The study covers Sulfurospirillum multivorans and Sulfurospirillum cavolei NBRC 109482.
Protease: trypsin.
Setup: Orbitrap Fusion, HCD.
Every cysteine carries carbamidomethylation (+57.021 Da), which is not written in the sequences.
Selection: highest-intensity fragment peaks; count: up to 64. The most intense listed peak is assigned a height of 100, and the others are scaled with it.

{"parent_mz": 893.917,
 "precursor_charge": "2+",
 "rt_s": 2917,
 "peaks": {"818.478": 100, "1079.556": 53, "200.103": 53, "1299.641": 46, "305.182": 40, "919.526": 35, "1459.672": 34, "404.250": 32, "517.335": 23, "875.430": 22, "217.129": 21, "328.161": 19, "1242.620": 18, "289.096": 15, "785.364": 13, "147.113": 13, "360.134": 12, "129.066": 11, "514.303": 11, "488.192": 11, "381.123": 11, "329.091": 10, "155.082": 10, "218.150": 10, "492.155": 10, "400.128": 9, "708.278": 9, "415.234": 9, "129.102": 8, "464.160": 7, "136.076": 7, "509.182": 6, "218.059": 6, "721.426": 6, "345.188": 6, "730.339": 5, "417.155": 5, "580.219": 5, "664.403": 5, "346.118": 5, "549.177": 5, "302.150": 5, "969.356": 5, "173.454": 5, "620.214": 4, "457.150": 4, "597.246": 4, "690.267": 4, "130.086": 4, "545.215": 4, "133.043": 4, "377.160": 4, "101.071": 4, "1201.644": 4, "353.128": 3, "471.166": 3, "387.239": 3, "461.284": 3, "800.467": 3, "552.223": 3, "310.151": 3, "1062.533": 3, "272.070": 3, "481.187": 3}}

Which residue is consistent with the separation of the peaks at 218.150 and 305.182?
A gap of 87.032 fits serine (S), residue mass 87.032.

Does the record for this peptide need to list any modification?
Negative.

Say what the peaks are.
147.113 (y1); 218.150 (y2); 305.182 (y3); 404.250 (y4); 517.335 (y5); 664.403 (y6); 721.426 (y7); 818.478 (y8); 919.526 (y9); 1079.556 (y10); 1242.620 (y11); 1299.641 (y12); 1459.672 (y13); 730.339 (y13++); 129.066 (b2); 200.103 (b3); 328.161 (b4); 488.192 (b5); 545.215 (b6); 708.278 (b7); 969.356 (b9); 129.102 (y1-H2O); 130.086 (y1-NH3); 800.467 (y8-H2O); 1062.533 (y10-NH3); 785.364 (y14-H2O++); 310.151 (b4-H2O); 471.166 (b5-NH3); 690.267 (b7-H2O); 101.071 (a2); 155.082 (int(PG)); 218.059 (int(CG)); 289.096 (int(QC)); 302.150 (int(PGF)); 346.118 (int(QCG)); 360.134 (int(AQC)); 381.123 (int(CGY)); 415.234 (int(PGFI)); 417.155 (int(AQCG)); 509.182 (int(QCGY)); 514.303 (int(PGFIV)); 133.043 (imm C(cam)); 136.076 (imm Y)

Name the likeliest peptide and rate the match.
GAAQCGYCTPGFIVSAK
Probability: 99%

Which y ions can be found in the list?
y1, y2, y3, y4, y5, y6, y7, y8, y9, y10, y11, y12 and y13.

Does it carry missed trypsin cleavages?
None present.

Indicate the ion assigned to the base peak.
m/z 818.478 represents y8, namely the last 8 residues (PGFIVSAK), charge 1+.